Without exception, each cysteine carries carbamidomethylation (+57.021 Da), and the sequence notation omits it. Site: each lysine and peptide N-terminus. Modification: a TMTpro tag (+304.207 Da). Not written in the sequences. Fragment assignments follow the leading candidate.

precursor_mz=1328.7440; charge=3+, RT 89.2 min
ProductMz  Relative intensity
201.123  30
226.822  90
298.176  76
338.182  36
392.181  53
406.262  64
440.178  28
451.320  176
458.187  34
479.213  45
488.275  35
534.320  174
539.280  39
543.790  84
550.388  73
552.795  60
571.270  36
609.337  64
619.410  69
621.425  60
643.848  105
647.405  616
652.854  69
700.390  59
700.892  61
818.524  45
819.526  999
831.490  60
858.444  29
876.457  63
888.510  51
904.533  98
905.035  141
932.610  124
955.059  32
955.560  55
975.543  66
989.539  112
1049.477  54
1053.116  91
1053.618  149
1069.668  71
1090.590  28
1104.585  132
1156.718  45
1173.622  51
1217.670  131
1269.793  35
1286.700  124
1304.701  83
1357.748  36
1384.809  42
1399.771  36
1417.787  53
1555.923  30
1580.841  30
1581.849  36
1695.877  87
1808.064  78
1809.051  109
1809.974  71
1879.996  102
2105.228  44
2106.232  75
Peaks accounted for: [(451.320, "y1"), (550.388, "y2"), (621.425, "y3"), (819.526, "y5"), (932.610, "y6"), (1069.668, "y7"), (1269.793, "y9"), (1384.809, "y10"), (1808.064, "y15"), (904.533, "y15++"), (955.059, "y16++"), (2105.228, "y18"), (1053.116, "y18++"), (406.262, "b1"), (534.320, "b2"), (647.405, "b3"), (831.490, "b5"), (888.510, "b6"), (975.543, "b7"), (1104.585, "b8"), (1217.670, "b9"), (1304.701, "b10"), (1417.787, "b11"), (1580.841, "b12"), (1695.877, "b13"), (1879.996, "b15"), (1286.700, "b10-H2O"), (1399.771, "b11-H2O"), (619.410, "a3"), (201.123, "internal-LS"), (298.176, "internal-LPS"), (338.182, "internal-LSH"), (392.181, "internal-LYD"), (458.187, "internal-PSGSE"), (479.213, "internal-SLYD"), (539.280, "internal-PGVAVD"), (571.270, "internal-PSGSEL"), (905.035, "y15++ M+1"), (955.560, "y16++ M+1"), (1053.618, "y18++ M+1"), (1581.849, "b12 M+1"), (2106.232, "y18 M+1")]
Proposed sequence: TQLPSGSELSLYDIAPVTPGVAVDLSHIPTAVK (prob. 0.99)
PTMs: only the fixed ones
Chemical formula: C168[13C]14H297N39[15N]4O55
Precursor error: -0.4 ppm
Matched intensity: 78%
Bonds covered: 23 of 32
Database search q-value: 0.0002
Neutral mass: 3983.210 Da
Stretches of unproven order: P4-S5, I14-A15, P16-V17, P19-V23, L25-S26, P29-T30

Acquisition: Protease for the digest: trypsin. Acquisition was done on Orbitrap Fusion Lumos.